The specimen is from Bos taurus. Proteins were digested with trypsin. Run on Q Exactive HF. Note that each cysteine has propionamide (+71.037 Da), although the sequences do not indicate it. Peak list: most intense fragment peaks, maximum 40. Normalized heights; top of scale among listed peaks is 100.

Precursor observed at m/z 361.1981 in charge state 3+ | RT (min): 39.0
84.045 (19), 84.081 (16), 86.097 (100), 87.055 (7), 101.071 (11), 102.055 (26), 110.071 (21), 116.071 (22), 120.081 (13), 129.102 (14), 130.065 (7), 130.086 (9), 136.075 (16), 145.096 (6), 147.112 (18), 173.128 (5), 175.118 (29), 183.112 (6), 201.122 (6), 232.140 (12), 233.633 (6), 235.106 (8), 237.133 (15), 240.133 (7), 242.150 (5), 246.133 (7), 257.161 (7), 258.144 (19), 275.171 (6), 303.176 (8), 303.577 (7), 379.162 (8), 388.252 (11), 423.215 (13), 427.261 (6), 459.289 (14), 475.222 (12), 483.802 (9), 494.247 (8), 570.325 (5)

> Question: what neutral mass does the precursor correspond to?
First m/z − 1.00728, then × 3: 1080.572 Da.

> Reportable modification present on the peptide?
No modification to report.

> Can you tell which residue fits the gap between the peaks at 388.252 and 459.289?
The distance between the peaks is 71.037, which fits the residue mass of alanine (A), 71.037.

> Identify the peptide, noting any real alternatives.
VHWAEALQK
Probability correct: 0.99
Runners-up: none in contention

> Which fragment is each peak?
immonium L/I = 86.10 | immonium E = 102.06 | immonium H = 110.07 | y2-NH3 = 258.14 | immonium E-H2O = 84.05 | y1 = 147.11 | immonium K-NH3 = 84.08 | b2 = 237.13 | y1-H2O = 129.10 | y4 = 459.29 | b3 = 423.22 | immonium Q = 101.07 | y3 = 388.25 | y1-NH3 = 130.09 | b4 = 494.25 | y2-H2O = 257.16 | y2 = 275.17 | int LQ = 242.15 | y5-H2O = 570.33